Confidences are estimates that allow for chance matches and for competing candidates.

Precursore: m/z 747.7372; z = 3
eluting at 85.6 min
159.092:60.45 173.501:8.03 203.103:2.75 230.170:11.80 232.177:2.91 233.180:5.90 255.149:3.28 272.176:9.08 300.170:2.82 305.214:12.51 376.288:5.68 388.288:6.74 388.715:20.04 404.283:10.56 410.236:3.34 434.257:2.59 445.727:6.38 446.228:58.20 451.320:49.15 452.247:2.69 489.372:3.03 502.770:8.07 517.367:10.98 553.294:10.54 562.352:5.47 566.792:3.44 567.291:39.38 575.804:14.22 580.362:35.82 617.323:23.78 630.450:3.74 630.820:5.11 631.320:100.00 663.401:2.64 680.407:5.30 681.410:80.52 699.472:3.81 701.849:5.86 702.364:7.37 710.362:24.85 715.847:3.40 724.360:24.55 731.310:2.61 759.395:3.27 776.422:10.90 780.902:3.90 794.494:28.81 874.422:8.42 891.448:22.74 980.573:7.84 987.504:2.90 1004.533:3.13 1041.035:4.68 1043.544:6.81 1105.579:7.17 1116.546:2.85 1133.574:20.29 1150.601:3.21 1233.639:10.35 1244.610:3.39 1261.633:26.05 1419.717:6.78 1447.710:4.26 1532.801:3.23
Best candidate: (+304.21)-READDLEQWITEK(+304.21) - secure, 99%
Molecular formula: C86[13C]14H159N21[15N]4O32
Cleavages seen: 9 of 12
Order not fixed by the main ion series: R1-D4
Peak labels: 159.092 (Imm-W) | 272.176 (internal WI-CO) | 300.170 (internal WI) | 305.214 (tag ion) | 388.715 (b4++) | 446.228 (b5++) | 451.320 (y1) | 502.770 (b6++) | 562.352 (y2-H2O) | 567.291 (b7++) | 580.362 (y2) | 631.320 (b8++) | 663.401 (y3-H2O) | 681.410 (y3) | 715.847 (b9-NH3++) | 724.360 (b9++) | 759.395 (b4-NH3) | 776.422 (b4) | 780.902 (b10++) | 794.494 (y4) | 874.422 (b5-NH3) | 891.448 (b5) | 980.573 (y5) | 987.504 (b6-NH3) | 1004.533 (b6) | 1105.579 (a7) | 1116.546 (b7-NH3) | 1133.574 (b7) | 1233.639 (a8) | 1244.610 (b8-NH3) | 1261.633 (b8) | 1419.717 (a9) | 1447.710 (b9)

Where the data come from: The sample was taken from Rattus norvegicus. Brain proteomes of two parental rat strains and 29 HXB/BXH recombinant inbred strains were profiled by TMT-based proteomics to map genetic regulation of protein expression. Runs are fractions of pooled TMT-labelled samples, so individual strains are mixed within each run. Experimental condition: material: whole brain. Digestion protease: trypsin. Tandem mass spectra were obtained on Orbitrap Fusion by means of HCD fragmentation.